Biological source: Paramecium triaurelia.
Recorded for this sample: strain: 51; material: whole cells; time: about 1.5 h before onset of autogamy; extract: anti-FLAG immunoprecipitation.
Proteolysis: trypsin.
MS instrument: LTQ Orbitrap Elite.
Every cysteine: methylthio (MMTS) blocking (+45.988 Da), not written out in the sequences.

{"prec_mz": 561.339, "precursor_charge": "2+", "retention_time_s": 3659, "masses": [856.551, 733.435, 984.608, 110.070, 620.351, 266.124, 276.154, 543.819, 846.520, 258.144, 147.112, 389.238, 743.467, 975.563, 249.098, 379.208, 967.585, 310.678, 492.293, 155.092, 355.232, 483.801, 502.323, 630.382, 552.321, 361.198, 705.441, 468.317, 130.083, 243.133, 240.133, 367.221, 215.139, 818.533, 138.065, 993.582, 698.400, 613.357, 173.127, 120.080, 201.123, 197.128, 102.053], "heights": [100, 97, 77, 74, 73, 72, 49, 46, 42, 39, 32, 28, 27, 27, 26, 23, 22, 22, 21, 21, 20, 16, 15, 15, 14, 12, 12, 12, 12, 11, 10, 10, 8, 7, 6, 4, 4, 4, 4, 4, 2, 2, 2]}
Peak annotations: 147.112 (y1 +K), 276.154 (y2 +E), 389.238 (y3 +I), 502.323 (y4 +I), 630.382 (y5 +Q), 743.467 (y6 +L), 856.551 (y7 +L), 984.608 (y8 +Q), 266.124 (b2 +HQ), 379.208 (b3 +L), 492.293 (b4 +L), 620.351 (b5 +Q), 310.678 (b5++), 733.435 (b6 +I), 367.221 (b6++), 846.520 (b7 +I), 975.563 (b8 +E), 258.144 (y2-H2O), 613.357 (y5-NH3), 967.585 (y8-NH3), 483.801 (y8-H2O++), 249.098 (b2-NH3), 361.198 (b3-H2O), 705.441 (a6), 215.139 (int. IE-CO), 243.133 (int. IE), 355.232 (int. QLL), 468.317 (int. LLQI), 110.070 (imm H)
Call: HQLLQIIEK (99%)
PTMs: none | Calculated monoisotopic mass: 1120.6604 Da | Explained intensity: 88% | Bond coverage: 8 of 8 | Order not shown by the fragments: none